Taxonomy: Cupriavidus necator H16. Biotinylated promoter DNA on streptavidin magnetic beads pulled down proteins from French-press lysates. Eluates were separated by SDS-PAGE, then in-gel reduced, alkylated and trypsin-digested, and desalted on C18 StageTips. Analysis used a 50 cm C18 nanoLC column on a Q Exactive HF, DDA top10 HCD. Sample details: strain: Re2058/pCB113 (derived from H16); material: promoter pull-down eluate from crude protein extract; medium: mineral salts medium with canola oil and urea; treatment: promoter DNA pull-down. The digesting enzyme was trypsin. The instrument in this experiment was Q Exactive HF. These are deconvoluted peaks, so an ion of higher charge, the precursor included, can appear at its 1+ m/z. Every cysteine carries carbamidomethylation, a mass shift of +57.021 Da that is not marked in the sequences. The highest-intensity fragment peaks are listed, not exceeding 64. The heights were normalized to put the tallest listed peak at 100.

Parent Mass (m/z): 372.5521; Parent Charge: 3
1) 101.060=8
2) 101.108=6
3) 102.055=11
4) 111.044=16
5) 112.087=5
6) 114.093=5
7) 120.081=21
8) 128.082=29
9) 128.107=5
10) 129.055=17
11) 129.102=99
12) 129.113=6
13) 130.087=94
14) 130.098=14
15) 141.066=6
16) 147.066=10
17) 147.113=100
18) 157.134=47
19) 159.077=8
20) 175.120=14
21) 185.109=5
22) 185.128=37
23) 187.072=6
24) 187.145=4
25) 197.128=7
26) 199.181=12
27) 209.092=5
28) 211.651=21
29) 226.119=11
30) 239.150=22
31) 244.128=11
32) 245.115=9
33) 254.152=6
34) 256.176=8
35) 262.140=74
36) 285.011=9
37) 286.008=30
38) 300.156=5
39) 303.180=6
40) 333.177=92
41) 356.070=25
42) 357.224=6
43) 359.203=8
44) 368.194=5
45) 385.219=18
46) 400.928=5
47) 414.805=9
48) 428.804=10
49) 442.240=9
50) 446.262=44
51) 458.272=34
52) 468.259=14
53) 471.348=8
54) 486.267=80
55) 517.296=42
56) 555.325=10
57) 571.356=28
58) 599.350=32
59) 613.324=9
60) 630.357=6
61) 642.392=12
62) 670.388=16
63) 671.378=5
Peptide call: VRETLALADK
How sure: 99%
Elemental formula: C48H86N14O16
Error: -0.1 ppm
Explained intensity: 74%
Bond coverage: 8 of 9
From protein: Cation/multidrug efflux system outer membrane porin (acrC5, Q0K7R6)
Neutral mass: 1114.634 Da
Residues whose order the peaks leave open: V1-R2
Fragment assignments: 147.113: y(1), 262.140: y(2), 333.177: y(3), 446.262: y(4), 517.296: y(5), 256.176: b(2), 385.219: b(3), 486.267: b(4), 599.350: b(5), 670.388: b(6), 129.102: y(1)-H2O, 130.087: y(1)-NH3, 244.128: y(2)-H2O, 245.115: y(2)-NH3, 239.150: b(2)-NH3, 120.081: b(2)-NH3 2+, 368.194: b(3)-NH3, 468.259: b(4)-H2O, 357.224: a(3), 458.272: a(4), 571.356: a(5), 642.392: a(6), 157.134: internal-LA-CO, 159.077: internal-AD-CO, 185.128: internal-LA, 187.072: internal-AD, 300.156: internal-LAD, 101.108: imm. K, 102.055: imm. E, 112.087: imm. R-NH3, 129.113: imm. R